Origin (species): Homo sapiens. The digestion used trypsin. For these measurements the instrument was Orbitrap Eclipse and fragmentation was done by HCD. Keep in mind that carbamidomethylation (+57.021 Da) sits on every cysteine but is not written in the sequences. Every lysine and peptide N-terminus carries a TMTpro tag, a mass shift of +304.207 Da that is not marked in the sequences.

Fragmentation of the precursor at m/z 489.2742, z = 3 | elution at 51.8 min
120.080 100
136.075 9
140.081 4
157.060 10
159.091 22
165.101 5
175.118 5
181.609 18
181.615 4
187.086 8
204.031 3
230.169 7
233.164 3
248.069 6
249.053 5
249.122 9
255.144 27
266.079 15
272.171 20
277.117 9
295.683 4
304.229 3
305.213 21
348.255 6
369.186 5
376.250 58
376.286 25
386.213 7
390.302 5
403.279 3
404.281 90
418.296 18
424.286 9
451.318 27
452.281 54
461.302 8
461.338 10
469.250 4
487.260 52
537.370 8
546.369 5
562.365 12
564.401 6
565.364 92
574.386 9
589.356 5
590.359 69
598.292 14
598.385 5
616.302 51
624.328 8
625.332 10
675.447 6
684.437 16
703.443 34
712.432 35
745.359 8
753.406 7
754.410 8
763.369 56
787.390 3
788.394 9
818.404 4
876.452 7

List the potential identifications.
{"VWLFETNPR": 0.99}

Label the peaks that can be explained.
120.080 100 imm F
136.075 9 none
140.081 4 none
157.060 10 none
159.091 22 imm W
165.101 5 none
175.118 5 y1
181.609 18 none
181.615 4 none
187.086 8 none
204.031 3 none
230.169 7 none
233.164 3 none
248.069 6 none
249.053 5 none
249.122 9 FE-28 internal
255.144 27 y2-17
266.079 15 none
272.171 20 y2
277.117 9 FE internal
295.683 4 none
304.229 3 none
305.213 21 tag ion
348.255 6 none
369.186 5 y3-17
376.250 58 none
376.286 25 a1
386.213 7 y3
390.302 5 none
403.279 3 none
404.281 90 b1
418.296 18 none
424.286 9 none
451.318 27 none
452.281 54 none
461.302 8 none
461.338 10 none
469.250 4 y4-18
487.260 52 y4
537.370 8 none
546.369 5 none
562.365 12 a2
564.401 6 none
565.364 92 none
574.386 9 none
589.356 5 none
590.359 69 b2
598.292 14 y5-18
598.385 5 none
616.302 51 y5
624.328 8 none
625.332 10 none
675.447 6 a3
684.437 16 none
703.443 34 b3
712.432 35 none
745.359 8 y6-18
753.406 7 none
754.410 8 none
763.369 56 y6
787.390 3 none
788.394 9 none
818.404 4 none
876.452 7 y7

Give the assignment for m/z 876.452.
m/z 876.452 is labelled y7, which refers to the last 7 residues (LFETNPR), charge 1+.